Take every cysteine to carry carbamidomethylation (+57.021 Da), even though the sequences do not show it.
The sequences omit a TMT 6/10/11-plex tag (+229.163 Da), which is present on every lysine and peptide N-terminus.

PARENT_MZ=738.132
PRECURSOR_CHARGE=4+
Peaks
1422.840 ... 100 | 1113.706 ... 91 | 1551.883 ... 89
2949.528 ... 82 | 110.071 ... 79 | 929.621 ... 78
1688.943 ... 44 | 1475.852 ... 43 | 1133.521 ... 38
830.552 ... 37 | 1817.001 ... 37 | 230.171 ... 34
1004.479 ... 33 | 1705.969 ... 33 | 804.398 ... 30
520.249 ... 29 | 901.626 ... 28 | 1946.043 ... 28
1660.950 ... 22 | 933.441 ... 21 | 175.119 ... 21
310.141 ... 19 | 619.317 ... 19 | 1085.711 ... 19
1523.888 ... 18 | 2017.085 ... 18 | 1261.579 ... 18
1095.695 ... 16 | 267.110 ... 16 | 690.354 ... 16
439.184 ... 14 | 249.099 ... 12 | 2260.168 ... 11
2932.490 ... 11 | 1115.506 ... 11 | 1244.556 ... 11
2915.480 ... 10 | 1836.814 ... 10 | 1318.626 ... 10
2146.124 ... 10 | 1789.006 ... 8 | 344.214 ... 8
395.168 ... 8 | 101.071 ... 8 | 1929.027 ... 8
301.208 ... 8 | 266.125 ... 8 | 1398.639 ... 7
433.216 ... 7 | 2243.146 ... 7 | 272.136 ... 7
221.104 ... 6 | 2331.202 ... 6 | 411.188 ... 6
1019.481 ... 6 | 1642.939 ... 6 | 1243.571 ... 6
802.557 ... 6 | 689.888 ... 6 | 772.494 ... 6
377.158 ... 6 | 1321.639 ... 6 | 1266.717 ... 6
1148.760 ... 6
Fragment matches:
175.12  y1 +R
433.22  y4 +SGN
520.25  y5 +S
619.32  y6 +V
690.35  y7 +A
804.40  y8 +N
933.44  y9 +E
1004.48  y10 +A
1133.52  y11 +E
1261.58  y12 +Q
1398.64  y13 +H
1836.81  y17
301.21  b1 +A
830.55  b4 +TAK
929.62  b5 +V
1113.71  b7 +PS
1422.84  b10 +PPD
1551.88  b11 +E
1688.94  b12 +H
1817.00  b13 +Q
1946.04  b14 +E
2017.09  b15 +A
2146.12  b16 +E
2260.17  b17 +N
2331.20  b18 +A
272.14  y2-NH3
1115.51  y11-H2O
1243.57  y12-H2O
1244.56  y12-NH3
1095.70  b7-H2O
1929.03  b14-NH3
2243.15  b17-NH3
802.56  a4
901.63  a5
1085.71  a7
1523.89  a11
1660.95  a12
1789.01  a13
2949.53  p
249.10  internal EH-H2O
266.13  internal HQ
267.11  internal EH
310.14  internal PPD
377.16  internal EHQ-H2O
395.17  internal EHQ
439.18  internal PPDE
101.07  imm. Q
110.07  imm. H
230.17  tag ion
Peptide: ATAKVPSPPDEHQEAENAVSSGNR - 99%
Modified residues: only the fixed ones | Intensity explained: 88% | Backbone bonds with an ion: 16 of 23 | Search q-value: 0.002 | Taxon: Homo sapiens | Measured neutral mass: 2948.499 Da | Order not shown by the fragments: T2-K4, P6-S7, P8-D10, S21-N23

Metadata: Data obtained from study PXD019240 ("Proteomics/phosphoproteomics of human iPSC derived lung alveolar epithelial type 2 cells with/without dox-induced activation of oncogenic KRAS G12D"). Sampled organism(s): Homo sapiens. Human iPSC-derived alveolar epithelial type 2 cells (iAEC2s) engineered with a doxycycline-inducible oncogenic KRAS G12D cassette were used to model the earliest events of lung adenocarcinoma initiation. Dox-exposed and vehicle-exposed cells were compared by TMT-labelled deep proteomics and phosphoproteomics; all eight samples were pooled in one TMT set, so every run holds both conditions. Recorded for this sample: strain: iPSC line with NKX2-1 GFP and SFTPC tdTomato reporters; material: iPSC-derived alveolar epithelial type 2 cells; genotype: doxycycline-inducible KRAS G12D in AAVS1; extract: whole proteome; tmt mix: doxycycline vs vehicle. Proteins were cut into peptides with trypsin. Recorded on Q Exactive HF-X. Fragment m/z values are singly charged equivalents where a charge could be assigned, and as recorded otherwise.